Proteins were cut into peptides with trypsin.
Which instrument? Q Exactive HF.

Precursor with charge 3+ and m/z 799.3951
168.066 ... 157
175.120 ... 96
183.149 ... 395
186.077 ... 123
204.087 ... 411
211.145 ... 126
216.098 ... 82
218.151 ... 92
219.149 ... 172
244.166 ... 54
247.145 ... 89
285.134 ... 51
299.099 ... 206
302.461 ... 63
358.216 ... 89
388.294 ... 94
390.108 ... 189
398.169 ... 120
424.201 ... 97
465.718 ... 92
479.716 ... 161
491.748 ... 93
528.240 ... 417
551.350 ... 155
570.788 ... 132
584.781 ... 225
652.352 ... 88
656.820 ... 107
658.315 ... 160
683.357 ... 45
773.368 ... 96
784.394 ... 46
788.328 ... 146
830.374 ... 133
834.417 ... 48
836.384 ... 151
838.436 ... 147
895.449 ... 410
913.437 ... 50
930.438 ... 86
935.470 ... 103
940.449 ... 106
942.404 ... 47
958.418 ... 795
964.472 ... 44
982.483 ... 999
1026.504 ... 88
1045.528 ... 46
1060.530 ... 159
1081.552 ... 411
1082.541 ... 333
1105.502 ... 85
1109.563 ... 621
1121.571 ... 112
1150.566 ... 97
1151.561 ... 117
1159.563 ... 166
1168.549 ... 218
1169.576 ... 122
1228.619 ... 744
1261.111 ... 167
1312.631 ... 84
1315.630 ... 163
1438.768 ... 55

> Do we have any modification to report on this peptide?
The answer is yes: carbamidomethylation on C3.

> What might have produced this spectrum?
- GIC(cam)FHSQQPIFVSGGDDYKIK (prob. 99%)

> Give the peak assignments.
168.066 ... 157 ?
175.120 ... 96 ?
183.149 ... 395 int. PI-CO
186.077 ... 123 ?
204.087 ... 411 ?
211.145 ... 126 int. PI
216.098 ... 82 int. SQ
218.151 ... 92 ?
219.149 ... 172 int. FV-CO
244.166 ... 54 ?
247.145 ... 89 int. FV
285.134 ... 51 int. FH
299.099 ... 206 ?
302.461 ... 63 ?
358.216 ... 89 ?
388.294 ... 94 y3
390.108 ... 189 ?
398.169 ... 120 ?
424.201 ... 97 ?
465.718 ... 92 ?
479.716 ... 161 b8^2
491.748 ... 93 y9^2
528.240 ... 417 b9^2
551.350 ... 155 y4
570.788 ... 132 ?
584.781 ... 225 b10^2
652.352 ... 88 ?
656.820 ... 107 ?
658.315 ... 160 b11^2
683.357 ... 45 ?
773.368 ... 96 ?
784.394 ... 46 ?
788.328 ... 146 ?
830.374 ... 133 b7
834.417 ... 48 ?
836.384 ... 151 ?
838.436 ... 147 y7
895.449 ... 410 y8
913.437 ... 50 ?
930.438 ... 86 ?
935.470 ... 103 ?
940.449 ... 106 ?
942.404 ... 47 ?
958.418 ... 795 b8
964.472 ... 44 y9-H2O
982.483 ... 999 y9
1026.504 ... 88 ?
1045.528 ... 46 ?
1060.530 ... 159 ?
1081.552 ... 411 y10
1082.541 ... 333 ?
1105.502 ... 85 ?
1109.563 ... 621 ?
1121.571 ... 112 ?
1150.566 ... 97 b10-H2O
1151.561 ... 117 b10-H2O isotope
1159.563 ... 166 ?
1168.549 ... 218 b10
1169.576 ... 122 ?
1228.619 ... 744 y11
1261.111 ... 167 ?
1312.631 ... 84 ?
1315.630 ... 163 b11
1438.768 ... 55 y13

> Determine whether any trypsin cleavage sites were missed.
1 skipped, after K19.